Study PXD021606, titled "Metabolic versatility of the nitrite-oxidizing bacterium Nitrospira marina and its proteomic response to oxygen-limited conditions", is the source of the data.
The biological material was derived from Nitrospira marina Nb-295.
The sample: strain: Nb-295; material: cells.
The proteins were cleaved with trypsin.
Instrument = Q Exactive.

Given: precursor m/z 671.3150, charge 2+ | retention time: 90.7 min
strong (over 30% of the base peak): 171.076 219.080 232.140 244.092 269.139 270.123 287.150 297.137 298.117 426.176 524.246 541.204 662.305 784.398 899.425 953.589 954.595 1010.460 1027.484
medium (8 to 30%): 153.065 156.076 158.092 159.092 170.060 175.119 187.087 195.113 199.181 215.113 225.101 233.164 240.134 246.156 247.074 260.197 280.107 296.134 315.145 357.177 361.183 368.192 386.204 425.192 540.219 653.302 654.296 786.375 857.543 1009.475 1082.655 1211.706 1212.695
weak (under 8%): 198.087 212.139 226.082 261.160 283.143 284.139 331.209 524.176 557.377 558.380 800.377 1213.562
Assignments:
y1	175.119
y2	232.140
y3	361.183
y4	524.246
y6	784.398
y7	899.425
y8	1027.484
y9	1213.562
b2	315.145
y1-NH3	158.092
y2-NH3	215.113
y8-H2O	1009.475
y8-NH3	1010.460
b2-H2O	297.137
b2-NH3	298.117
b3-H2O	425.192
b3-NH3	426.176
b4-H2O	540.219
b4-NH3	541.204
b5-H2O	653.302
b6-H2O	800.377
a2	287.150
prec-H2O++	662.305
internal LF-CO	233.164
internal QD	244.092
internal LF	261.160
internal QDL	357.177
imm(W)	159.092
Candidate: QWQDLFYEGR - 99%
Mods: none
Chemical formula: C62H84N16O18
Mass error: +0.4 ppm
Matched intensity: 60%
Bonds covered: 8 of 9
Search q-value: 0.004
Observed mass: 1340.615 Da